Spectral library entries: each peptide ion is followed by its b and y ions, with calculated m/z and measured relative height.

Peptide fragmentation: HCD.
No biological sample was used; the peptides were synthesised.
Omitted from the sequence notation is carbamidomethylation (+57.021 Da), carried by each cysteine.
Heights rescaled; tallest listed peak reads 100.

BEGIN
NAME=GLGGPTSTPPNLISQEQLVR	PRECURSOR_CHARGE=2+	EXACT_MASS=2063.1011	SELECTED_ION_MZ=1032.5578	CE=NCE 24
(171.113 | 3) b2
(175.119 | 8) y1
(228.134 | 1) b3
(274.187 | 3) y2
(285.156 | 2) b4
(382.208 | 1) b5
(387.271 | 2) y3
(483.256 | 6) b6
(515.330 | 3) y4
(570.288 | 8) b7
(644.373 | 3) y5
(648.867 | 1) y11^2
(671.336 | 22) b8
(697.394 | 28) y12^2
(747.917 | 2) y13^2
(768.389 | 1) b9
(772.431 | 2) y6
(791.433 | 1) y14^2
(859.463 | 19) y7
(865.441 | 1) b10
(890.484 | 12) y16^2
(918.994 | 5) y17^2
(947.505 | 8) y18^2
(972.547 | 6) y8
(979.484 | 1) b11
(1004.047 | 1) y19^2
(1085.631 | 2) y9
(1092.568 | 2) b12
(1199.674 | 1) y10
(1205.652 | 5) b13
(1292.684 | 1) b14
(1296.727 | 6) y11
(1393.780 | 100) y12
(1420.743 | 1) b15
(1494.828 | 12) y13
(1549.786 | 1) b16
(1581.859 | 5) y14
(1677.844 | 1) b17
(1682.907 | 1) y15
(1779.960 | 1) y16
(1790.928 | 1) b18
(1889.997 | 1) b19
END

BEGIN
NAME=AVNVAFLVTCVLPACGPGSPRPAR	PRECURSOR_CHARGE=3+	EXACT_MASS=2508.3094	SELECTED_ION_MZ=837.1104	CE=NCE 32
(171.113 | 22) b2
(175.119 | 10) y1
(285.156 | 75) b3
(298.685 | 3) y5^2
(343.209 | 8) y3
(384.224 | 20) b4
(447.749 | 2) y9^2
(455.261 | 8) b5
(527.764 | 2) y10^2
(596.363 | 2) y5
(602.330 | 6) b6
(611.809 | 31) y12^2
(668.351 | 17) y13^2
(715.414 | 5) b7
(717.885 | 11) y14^2
(797.901 | 21) y15^2
(814.482 | 2) b8
(848.424 | 69) y16^2
(894.490 | 3) y9
(897.959 | 71) y17^2
(954.501 | 58) y18^2
(1028.035 | 96) y19^2
(1063.553 | 100) y20^2
(1113.088 | 17) y21^2
(1125.558 | 2) y11
(1170.109 | 23) y22^2
(1222.611 | 8) y12
(1335.695 | 3) y13
END

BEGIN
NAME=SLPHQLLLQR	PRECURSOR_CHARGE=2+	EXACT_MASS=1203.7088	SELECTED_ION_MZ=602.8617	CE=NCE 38
(175.119 | 21) y1
(201.123 | 9) b2
(298.176 | 1) b3
(303.178 | 8) y2
(385.748 | 1) y6^2
(416.262 | 14) y3
(435.235 | 3) b4
(454.277 | 81) y7^2
(502.804 | 31) y8^2
(529.346 | 24) y4
(559.346 | 1) y9^2
(563.294 | 2) b5
(642.430 | 54) y5
(676.378 | 1) b6
(770.488 | 100) y6
(789.462 | 1) b7
(907.547 | 27) y7
(1004.600 | 30) y8
END

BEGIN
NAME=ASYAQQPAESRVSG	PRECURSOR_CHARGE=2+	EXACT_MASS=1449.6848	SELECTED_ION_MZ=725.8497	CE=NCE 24
(159.076 | 1) b2
(163.071 | 1) y2
(262.140 | 1) y3
(322.140 | 12) b3
(393.177 | 15) b4
(401.706 | 2) y8^2
(418.241 | 2) y4
(465.736 | 1) y9^2
(505.273 | 10) y5
(521.235 | 14) b5
(529.765 | 4) y10^2
(565.283 | 3) y11^2
(595.283 | 3) b11^2
(634.315 | 5) y6
(644.818 | 8) b12^2
(646.815 | 8) y12^2
(649.294 | 25) b6
(688.334 | 4) b13^2
(690.331 | 1) y13^2
(705.353 | 3) y7
(746.347 | 1) b7
(802.405 | 100) y8
(817.384 | 1) b8
(930.464 | 24) y9
(946.427 | 2) b9
(1033.458 | 1) b10
(1058.522 | 13) y10
(1129.560 | 7) y11
(1189.560 | 1) b11
(1288.628 | 1) b12
(1292.623 | 1) y12
END

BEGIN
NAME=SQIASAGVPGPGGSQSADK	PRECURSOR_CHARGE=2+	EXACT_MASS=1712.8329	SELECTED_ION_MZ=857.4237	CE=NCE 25
(147.113 | 3) y1
(216.098 | 14) b2
(329.182 | 8) b3
(400.219 | 6) b4
(615.310 | 9) b7
(714.378 | 22) b8
(1000.469 | 100) y11
(1099.538 | 5) y12
(1156.559 | 18) y13
(1314.628 | 6) y15
END

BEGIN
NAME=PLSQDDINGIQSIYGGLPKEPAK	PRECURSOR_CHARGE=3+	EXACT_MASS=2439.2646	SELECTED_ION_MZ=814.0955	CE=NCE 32
(147.113 | 13) y1
(211.144 | 26) b2
(218.150 | 5) y2
(298.176 | 12) b3
(315.203 | 54) y3
(335.200 | 8) y6^2
(426.235 | 22) b4
(444.245 | 11) y4
(448.764 | 10) y9^2
(530.295 | 28) y10^2
(541.262 | 17) b5
(572.340 | 4) y5
(586.837 | 5) y11^2
(630.353 | 6) y12^2
(656.289 | 29) b6
(669.393 | 100) y6
(694.383 | 5) y13^2
(769.373 | 20) b7
(779.435 | 3) y15^2
(782.477 | 5) y7
(836.457 | 8) y16^2
(839.499 | 17) y8
(883.416 | 12) b8
(892.999 | 3) y17^2
(896.520 | 71) y9
(940.437 | 40) b9
(1053.521 | 24) b10
(1059.583 | 90) y10
(1063.542 | 3) b20^2
(1115.571 | 5) y21^2
(1172.113 | 3) y22^2
(1172.667 | 15) y11
(1181.580 | 4) b11
(1259.699 | 23) y12
(1268.612 | 4) b12
(1387.758 | 12) y13
(1557.864 | 3) y15
END

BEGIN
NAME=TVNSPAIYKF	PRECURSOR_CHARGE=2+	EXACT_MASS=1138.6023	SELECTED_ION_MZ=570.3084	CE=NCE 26
(166.086 | 5) y1
(201.123 | 47) b2
(294.181 | 13) y2
(315.166 | 9) b3
(369.713 | 3) y6^2
(402.198 | 7) b4
(413.229 | 1) y7^2
(457.245 | 12) y3
(470.250 | 3) y8^2
(487.769 | 1) b9^2
(499.251 | 1) b5
(519.785 | 2) y9^2
(641.366 | 2) y5
(683.372 | 4) b7
(738.419 | 27) y6
(825.451 | 16) y7
(846.436 | 3) b8
(939.493 | 100) y8
(974.531 | 1) b9
(1038.562 | 1) y9
END